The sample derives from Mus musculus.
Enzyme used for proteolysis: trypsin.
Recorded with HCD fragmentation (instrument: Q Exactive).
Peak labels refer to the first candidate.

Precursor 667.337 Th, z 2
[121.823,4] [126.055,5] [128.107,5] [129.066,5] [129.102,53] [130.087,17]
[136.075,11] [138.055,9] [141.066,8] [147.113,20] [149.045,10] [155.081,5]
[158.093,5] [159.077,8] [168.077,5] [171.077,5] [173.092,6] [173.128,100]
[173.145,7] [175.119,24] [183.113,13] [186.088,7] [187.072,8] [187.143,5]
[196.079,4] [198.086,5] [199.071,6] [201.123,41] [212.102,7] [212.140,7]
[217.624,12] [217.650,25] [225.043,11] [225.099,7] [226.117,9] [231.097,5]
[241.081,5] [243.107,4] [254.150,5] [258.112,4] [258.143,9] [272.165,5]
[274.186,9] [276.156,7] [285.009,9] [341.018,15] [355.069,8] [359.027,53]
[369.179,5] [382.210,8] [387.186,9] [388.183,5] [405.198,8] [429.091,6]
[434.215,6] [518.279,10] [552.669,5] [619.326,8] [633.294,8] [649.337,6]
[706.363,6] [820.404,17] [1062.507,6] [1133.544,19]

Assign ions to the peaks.
147.113: y_1+, 276.156: y_2+, 405.198: y_3+, 518.279: y_4+, 619.326: y_5+, 706.363: y_6+, 820.404: y_7+, 1062.507: y_9+, 1133.544: y_10+, 201.123: b_2+, 129.102: y_1-H2O+, 130.087: y_1-NH3+, 258.143: y_2-H2O+, 387.186: y_3-H2O+, 183.113: b_2-H2O+, 254.150: b_3-H2O+, 369.179: b_4-NH3+, 173.128: a_2+, 158.093: internal AN-CO, 186.088: internal AN, 243.107: internal NQ

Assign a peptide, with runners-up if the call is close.
TVANQNSTLEEK - 99%

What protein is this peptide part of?
Cilium assembly protein DZIP1L (Dzip1l, Q499E4), residues 279 to 290.

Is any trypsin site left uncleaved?
No missed sites.